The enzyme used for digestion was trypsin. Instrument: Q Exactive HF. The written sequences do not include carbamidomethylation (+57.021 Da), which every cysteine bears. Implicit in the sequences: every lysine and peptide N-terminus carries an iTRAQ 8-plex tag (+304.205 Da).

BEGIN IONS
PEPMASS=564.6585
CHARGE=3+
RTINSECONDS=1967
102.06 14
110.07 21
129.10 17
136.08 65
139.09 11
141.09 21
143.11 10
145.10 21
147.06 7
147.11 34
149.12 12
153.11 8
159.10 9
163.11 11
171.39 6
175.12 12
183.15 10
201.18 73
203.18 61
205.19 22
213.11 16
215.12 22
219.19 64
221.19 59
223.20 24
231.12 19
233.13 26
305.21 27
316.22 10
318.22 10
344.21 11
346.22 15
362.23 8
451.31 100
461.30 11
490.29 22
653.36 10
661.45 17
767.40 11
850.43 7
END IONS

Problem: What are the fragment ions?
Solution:
| m/z | ion |
|---|---|
| 451.31 | y(1) |
| 661.45 | y(3) |
| 362.23 | b(1) |
| 490.29 | b(2) |
| 653.36 | b(3) |
| 767.40 | b(4) |
| 850.43 | b(5)-H2O |
| 136.08 | imm Y |
| 305.21 | whole tag |

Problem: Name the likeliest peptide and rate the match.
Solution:
  GQYNTYPIK, probability 0.98